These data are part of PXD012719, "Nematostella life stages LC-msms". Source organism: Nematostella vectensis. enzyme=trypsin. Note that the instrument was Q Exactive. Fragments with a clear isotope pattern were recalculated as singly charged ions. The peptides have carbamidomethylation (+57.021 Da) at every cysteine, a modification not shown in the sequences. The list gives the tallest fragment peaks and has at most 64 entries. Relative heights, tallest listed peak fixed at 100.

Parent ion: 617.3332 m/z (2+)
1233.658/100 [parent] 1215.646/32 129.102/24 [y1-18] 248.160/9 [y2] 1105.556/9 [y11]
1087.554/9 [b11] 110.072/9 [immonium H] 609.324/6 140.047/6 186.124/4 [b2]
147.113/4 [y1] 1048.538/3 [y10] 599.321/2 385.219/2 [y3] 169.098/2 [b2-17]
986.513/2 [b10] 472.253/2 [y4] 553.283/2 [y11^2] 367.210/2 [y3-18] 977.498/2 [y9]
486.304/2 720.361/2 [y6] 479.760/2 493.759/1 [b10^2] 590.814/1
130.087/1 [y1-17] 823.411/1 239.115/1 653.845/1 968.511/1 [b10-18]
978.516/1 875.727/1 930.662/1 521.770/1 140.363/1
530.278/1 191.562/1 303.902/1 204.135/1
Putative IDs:
#1 KGAGSIFTSHTK (0.99)
Mods: none
Mass error: +0.4 ppm
Backbone bonds with an ion: 8 of 11
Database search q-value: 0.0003
Protein: Large ribosomal subunit protein uL2 (NEMVEDRAFT_v1g234970, A7S5T9)
Species: Nematostella vectensis